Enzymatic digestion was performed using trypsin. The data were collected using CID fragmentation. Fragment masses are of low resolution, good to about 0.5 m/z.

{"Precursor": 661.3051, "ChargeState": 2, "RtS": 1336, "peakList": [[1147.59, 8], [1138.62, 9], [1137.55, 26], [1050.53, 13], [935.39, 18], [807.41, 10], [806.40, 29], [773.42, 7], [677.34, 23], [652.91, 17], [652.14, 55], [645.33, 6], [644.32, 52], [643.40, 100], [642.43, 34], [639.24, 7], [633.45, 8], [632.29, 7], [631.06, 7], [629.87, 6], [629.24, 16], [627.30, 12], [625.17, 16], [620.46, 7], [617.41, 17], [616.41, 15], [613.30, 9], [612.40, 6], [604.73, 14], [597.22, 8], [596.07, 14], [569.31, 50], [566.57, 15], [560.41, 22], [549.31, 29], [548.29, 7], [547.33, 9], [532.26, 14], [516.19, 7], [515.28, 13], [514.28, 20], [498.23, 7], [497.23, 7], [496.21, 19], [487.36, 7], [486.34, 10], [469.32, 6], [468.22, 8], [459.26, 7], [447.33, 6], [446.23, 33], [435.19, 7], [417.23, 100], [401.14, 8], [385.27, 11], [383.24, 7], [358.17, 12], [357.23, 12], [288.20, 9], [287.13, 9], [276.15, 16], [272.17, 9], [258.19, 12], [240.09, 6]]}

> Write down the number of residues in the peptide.
Peptide length = 11 residues.

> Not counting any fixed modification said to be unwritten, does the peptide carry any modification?
Yes. What should be reported: oxidation on M9.

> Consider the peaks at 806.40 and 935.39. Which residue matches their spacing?
The spacing comes out at 128.99. That corresponds to glutamate (E), residue mass 129.04.

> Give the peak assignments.
288.20 y2+; 435.19 y3+; 549.31 y4+; 677.34 y5+; 806.40 y6+; 935.39 y7+; 468.22 y7++; 1050.53 y8+; 1137.55 y9+; 569.31 y9++; 604.73 y10++; 272.17 b3+; 645.33 b6+; 773.42 b7+; 1147.59 b10+; 417.23 y3-H2O+; 532.26 y4-NH3+; 459.26 y7-H2O++; 560.41 y9-H2O++; 627.30 b6-H2O+; 652.14 precursor-H2O++; 807.41 y6+ isotope; 1138.62 y9+ isotope

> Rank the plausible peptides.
{"IASDEEQNM[Oxidation]IR": "99%"}

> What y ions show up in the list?
y2, y3, y4, y5, y6, y7, y8, y9 and y10.